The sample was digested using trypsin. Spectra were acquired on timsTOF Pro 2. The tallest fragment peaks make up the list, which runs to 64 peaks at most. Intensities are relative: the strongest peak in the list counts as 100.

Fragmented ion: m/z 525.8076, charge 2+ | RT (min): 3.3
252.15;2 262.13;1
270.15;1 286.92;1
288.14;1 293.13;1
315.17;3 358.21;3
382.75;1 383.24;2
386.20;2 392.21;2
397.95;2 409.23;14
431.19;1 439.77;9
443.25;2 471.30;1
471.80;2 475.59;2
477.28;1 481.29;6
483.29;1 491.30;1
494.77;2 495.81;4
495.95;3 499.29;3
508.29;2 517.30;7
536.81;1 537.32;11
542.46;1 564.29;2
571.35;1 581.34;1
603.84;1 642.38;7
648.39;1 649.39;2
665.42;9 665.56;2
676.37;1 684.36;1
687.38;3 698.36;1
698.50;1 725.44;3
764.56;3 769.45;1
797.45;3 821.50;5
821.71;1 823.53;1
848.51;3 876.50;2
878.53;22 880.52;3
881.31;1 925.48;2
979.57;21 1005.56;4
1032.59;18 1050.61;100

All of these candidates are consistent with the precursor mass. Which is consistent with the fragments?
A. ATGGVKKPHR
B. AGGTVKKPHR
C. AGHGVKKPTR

A
Series b and y, matched ions: 11 for A, 8 for B and 2 for C.

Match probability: 0.99
Fragment assignments: y3 (409.23), y4 (537.32), y5 (665.42), y6(2+) (382.75), y7 (821.50), y8 (878.53), y8(2+) (439.77), y9 (979.57), b5 (386.20), b7 (642.38), b9 (876.50), y5-17 (648.39), y9-18(2+) (481.29), a5 (358.21), a9 (848.51), precursor-17(2+) (517.30), precursor (1050.61)